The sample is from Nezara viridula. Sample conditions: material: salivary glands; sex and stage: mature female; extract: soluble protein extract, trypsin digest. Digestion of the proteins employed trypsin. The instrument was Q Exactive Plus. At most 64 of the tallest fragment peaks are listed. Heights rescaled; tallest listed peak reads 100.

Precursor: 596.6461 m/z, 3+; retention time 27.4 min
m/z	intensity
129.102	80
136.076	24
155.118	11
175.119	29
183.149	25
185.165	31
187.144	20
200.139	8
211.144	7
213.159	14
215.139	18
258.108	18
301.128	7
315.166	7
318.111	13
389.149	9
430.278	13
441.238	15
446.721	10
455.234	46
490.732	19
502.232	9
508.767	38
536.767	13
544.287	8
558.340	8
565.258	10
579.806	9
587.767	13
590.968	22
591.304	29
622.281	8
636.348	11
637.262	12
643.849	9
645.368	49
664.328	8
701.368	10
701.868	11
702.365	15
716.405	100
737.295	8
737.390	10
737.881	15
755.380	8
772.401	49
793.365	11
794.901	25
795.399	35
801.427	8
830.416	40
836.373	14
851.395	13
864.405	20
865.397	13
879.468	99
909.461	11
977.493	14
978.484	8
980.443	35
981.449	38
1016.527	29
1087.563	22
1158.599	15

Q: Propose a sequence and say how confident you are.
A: {"KADAMLAAHYASQAALR": 0.99}

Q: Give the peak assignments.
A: 175.119 -> y1, 430.278 -> y4, 558.340 -> y5, 645.368 -> y6, 716.405 -> y7, 879.468 -> y8, 1016.527 -> y9, 508.767 -> y9^2+, 1087.563 -> y10, 544.287 -> y10^2+, 1158.599 -> y11, 579.806 -> y11^2+, 636.348 -> y12^2+, 701.868 -> y13^2+, 737.390 -> y14^2+, 794.901 -> y15^2+, 830.416 -> y16^2+, 200.139 -> b2, 315.166 -> b3, 701.368 -> b7, 772.401 -> b8, 909.461 -> b9, 455.234 -> b9^2+, 536.767 -> b10^2+, 755.380 -> b8-NH3, 446.721 -> b9-NH3^2+, 590.968 -> precursor-NH3^3+, 258.108 -> int(ADA), 301.128 -> int(HY), 318.111 -> int(DAM), 389.149 -> int(ADAM), 136.076 -> imm. Y, 591.304 -> precursor-NH3^3+ isotope, 702.365 -> y13^2+ isotope, 795.399 -> y15^2+ isotope